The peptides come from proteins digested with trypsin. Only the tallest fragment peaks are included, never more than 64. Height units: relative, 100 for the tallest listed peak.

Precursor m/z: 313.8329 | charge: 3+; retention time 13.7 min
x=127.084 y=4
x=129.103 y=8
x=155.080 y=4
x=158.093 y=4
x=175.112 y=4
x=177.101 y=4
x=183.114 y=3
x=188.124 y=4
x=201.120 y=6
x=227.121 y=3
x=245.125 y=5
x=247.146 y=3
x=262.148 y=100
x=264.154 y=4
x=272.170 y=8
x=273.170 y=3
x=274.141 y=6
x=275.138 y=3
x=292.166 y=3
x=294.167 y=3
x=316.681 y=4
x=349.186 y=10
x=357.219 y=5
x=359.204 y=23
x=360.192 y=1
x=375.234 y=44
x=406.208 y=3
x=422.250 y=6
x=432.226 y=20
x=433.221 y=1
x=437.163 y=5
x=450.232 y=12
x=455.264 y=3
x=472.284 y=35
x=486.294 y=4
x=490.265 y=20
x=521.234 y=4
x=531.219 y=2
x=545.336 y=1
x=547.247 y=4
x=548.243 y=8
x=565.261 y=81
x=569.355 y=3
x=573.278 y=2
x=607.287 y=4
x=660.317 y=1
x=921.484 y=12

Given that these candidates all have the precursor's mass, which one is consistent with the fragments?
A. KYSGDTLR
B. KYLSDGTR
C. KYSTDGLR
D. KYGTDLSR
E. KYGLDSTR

D.

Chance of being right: 0.99
Explained peaks: 158.093 y1-NH3; 175.112 y1; 183.114 int LS-H2O; 188.124 y3++; 201.120 int LS; 245.125 y2-NH3; 262.148 y2; 275.138 b2-NH3; 292.166 b2; 349.186 b3; 357.219 y3-H2O; 375.234 y3; 406.208 y7++; 432.226 b4-H2O; 433.221 b4-NH3; 437.163 int YGTD; 450.232 b4; 490.265 y4; 547.247 b5-H2O; 548.243 b5-NH3; 565.261 b5; 573.278 y5-H2O; 660.317 b6-H2O